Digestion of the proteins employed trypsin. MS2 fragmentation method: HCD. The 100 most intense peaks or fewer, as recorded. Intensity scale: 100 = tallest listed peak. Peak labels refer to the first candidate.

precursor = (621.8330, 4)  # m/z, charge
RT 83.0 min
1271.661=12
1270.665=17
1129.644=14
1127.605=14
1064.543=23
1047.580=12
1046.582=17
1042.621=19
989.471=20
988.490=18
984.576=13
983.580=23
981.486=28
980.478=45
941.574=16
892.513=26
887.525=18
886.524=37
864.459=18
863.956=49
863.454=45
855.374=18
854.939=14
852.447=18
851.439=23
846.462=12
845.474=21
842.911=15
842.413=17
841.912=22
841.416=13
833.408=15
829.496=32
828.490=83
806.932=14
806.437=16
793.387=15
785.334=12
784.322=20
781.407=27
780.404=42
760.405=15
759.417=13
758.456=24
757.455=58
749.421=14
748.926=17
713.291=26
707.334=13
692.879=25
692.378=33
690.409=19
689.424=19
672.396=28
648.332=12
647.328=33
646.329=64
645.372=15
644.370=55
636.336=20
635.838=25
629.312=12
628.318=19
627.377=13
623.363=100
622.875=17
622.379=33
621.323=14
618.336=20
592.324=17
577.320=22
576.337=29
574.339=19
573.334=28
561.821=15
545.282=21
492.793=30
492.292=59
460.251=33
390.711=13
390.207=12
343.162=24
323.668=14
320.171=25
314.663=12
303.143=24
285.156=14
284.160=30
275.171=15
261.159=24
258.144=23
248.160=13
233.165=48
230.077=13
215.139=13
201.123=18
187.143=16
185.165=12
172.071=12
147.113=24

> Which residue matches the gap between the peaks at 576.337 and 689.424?
Observed 113.087, residue mass 113.084, matched to leucine or isoleucine (L/I).

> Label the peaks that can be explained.
646.329 = b5, 863.956 = y15^2+i, 863.454 = y15^2, 647.328 = b5+i, 692.378 = y12^2, 576.337 = y5, 672.396 = y6-NH3, 635.838 = y11^2, 320.171 = b2, 692.879 = y12^2+i, 147.113 = y1, 343.162 = internal-LND, 303.143 = b2-NH3, 258.144 = y2-NH3, 841.912 = b14^2, 545.282 = b4, 636.336 = y11^2+i, 618.336 = a5, 689.424 = y6, 628.318 = b5-H2O, 864.459 = y15^2+2i, 988.490 = b8, 1046.582 = y9, 1270.665 = y11, 842.413 = b14^2+i, 748.926 = y13^2, 592.324 = y10^2, 806.437 = y14^2, 275.171 = y2, 842.911 = b14^2+2i, 833.408 = b14-NH3^2, 323.668 = b5^2, 806.932 = y14^2+i, 749.421 = y13^2+i, 854.939 = y15-NH3^2, 759.417 = b6, 1271.661 = y11+i, 1047.580 = y9+i, 629.312 = b5-NH3, 648.332 = b5+2i, 314.663 = b5-H2O^2

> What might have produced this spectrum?
YRPQTLNDLISHQ[Deamidated]DILSTIQK 99%

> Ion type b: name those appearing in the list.
b2, b4, b5, b6, b8 and b14.

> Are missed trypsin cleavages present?
None.

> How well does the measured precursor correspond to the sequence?
Theory gives m/z 621.8328; the error is then +0.4 ppm.